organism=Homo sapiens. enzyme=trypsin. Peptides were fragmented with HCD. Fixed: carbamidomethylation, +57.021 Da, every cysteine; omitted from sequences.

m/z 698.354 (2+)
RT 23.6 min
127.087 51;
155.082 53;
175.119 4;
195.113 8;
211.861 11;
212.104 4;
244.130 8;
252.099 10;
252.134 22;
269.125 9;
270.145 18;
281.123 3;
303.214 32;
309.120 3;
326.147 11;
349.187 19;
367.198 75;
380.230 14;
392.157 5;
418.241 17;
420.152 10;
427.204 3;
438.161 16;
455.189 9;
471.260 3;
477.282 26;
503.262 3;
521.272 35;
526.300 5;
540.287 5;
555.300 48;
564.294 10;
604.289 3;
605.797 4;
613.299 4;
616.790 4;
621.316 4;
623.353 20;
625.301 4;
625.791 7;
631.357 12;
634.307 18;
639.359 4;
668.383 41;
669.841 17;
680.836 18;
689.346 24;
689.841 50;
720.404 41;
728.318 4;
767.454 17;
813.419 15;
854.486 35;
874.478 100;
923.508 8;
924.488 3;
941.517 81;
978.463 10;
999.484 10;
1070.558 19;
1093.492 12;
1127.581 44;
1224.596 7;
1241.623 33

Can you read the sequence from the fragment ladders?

Taking the precursor at m/z 698.354 with its charge of 2+, we get a neutral mass of 1394.693 Da.

y series, C-terminal residue first, counted from water plus a proton (19.018):
y2 303.214: +284.196 = a gap consistent with K + R
y3 418.241: +115.027 = D
y4 555.300: +137.059 = H
y5 668.383: +113.083 = L/I
y6 767.454: +99.071 = V
y7 854.486: +87.032 = S
y8 941.517: +87.031 = S
y9 1070.558: +129.041 = E
y10 1127.581: +57.023 = G
y11 1241.623: +114.042 = N
From the last y ion up to MH+: 154.08 = a gap consistent with G + P

b ladder from the N-terminus, baseline proton = 1.007:
b2 155.082: +154.075 = a gap consistent with G + P
b3 269.125: +114.043 = N
b4 326.147: +57.022 = G
b5 455.189: +129.042 = E
b ion 728.318: +273.129 = a gap consistent with C(+57.02) + L/I, or S + W
b ion 978.463: +250.145 = a gap consistent with H + L/I
b ion 1093.492: +115.029 = D
Gap from the last b ion to MH+ - H2O: 284.20 = a gap consistent with K + R

From these steps alone: <154.075>NGESSVLHD<284.196>. Leu and Ile weigh the same, so both are written L.

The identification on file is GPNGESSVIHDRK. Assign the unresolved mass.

154.075 = GP (calculated 154.074)
284.196 = RK (calculated 284.196)
Calculated mass 1394.690 Da; observed 1394.693 Da.

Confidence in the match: firm
Fragment annotation: 127.09 is a2 | 155.08 is b2 | 212.10 is int(PN) | 252.10 is b3-NH3 | 269.13 is b3 | 303.21 is y2 | 309.12 is b4-NH3 | 326.15 is b4 | 418.24 is y3 | 438.16 is b5-NH3 | 455.19 is b5 | 471.26 is y8 2+ | 555.30 is y4 | 564.29 is y10 2+ | 616.79 is b12-NH3 2+ | 621.32 is y11 2+ | 625.30 is b12 2+ | 668.38 is y5 | 669.84 is y12 2+ | 689.35 is parent-H2O 2+ | 689.84 is parent-NH3 2+ | 728.32 is b8 | 767.45 is y6 | 854.49 is y7 | 923.51 is y8-H2O | 924.49 is y8-NH3 | 941.52 is y8 | 978.46 is b10 | 1070.56 is y9 | 1093.49 is b11 | 1127.58 is y10 | 1224.60 is y11-NH3 | 1241.62 is y11